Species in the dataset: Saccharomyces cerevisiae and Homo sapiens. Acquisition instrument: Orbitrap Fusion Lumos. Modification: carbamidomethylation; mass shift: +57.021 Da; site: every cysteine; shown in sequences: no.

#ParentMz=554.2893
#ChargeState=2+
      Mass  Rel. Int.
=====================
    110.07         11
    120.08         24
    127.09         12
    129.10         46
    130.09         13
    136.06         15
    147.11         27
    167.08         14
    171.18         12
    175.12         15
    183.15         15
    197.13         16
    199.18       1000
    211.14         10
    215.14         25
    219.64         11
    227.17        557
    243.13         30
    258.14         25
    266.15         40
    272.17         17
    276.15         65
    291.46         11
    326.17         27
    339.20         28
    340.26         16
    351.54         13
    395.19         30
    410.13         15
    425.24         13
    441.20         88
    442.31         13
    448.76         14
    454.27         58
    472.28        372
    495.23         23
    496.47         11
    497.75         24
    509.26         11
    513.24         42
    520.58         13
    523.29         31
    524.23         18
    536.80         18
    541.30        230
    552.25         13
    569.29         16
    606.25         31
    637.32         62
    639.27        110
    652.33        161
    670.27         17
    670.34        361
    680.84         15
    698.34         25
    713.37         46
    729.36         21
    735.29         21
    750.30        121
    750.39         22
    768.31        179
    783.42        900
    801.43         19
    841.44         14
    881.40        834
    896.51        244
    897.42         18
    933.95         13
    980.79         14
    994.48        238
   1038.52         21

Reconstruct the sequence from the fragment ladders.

Neutral precursor mass: 1106.564 Da, from m/z 554.2893 at charge 2+.

y series, C-terminal end first, starting from the mass of water plus a proton (19.018):
y1 147.11: +128.09 = K
y2 276.15: +129.04 = E
y4 472.28: +196.13 = a gap (could be P + V, in either order)
y5 639.27: +166.99 = S(+79.97)
y6 768.31: +129.04 = E
y7 881.40: +113.09 = L/I
y8 994.48: +113.08 = L/I
Step from the final y ion to the whole peptide (MH+): 113.09 = L/I

From a start of one proton (1.007), the b ions read from the N-terminal end:
b2 227.17: +226.16 = a mass that would fit L/I + L/I
b3 340.26: +113.09 = L/I

The steps fix LLLES(+79.97)[196.13]EK, where a mass stands for residues that they leave open. Any L could be I.

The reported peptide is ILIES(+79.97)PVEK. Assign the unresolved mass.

196.13 Da is PV, whose residues add up to 196.121.
Calculated mass 1106.562 Da; observed 1106.564 Da.

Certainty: 0.99
Ions assigned: y1-H2O = 129.10; y1-NH3 = 130.09; y1 = 147.11; int(PV) = 197.13; a2 = 199.18; int(IE-CO) = 215.14; b2 = 227.17; int(IE) = 243.13; y2-H2O = 258.14; y2 = 276.15; int(PVE) = 326.17; b3 = 340.26; int(IES(+79.97)) = 410.13; y7 2+ = 441.20; y8-H3PO4 2+ = 448.76; y4 = 472.28; y8 2+ = 497.75; y5-H3PO4 = 541.30; y5 = 639.27; y6-H3PO4 = 670.34; y6-H2O = 750.30; y6 = 768.31; y7-H3PO4 = 783.42; y7 = 881.40; y8-H3PO4 = 896.51; y8 = 994.48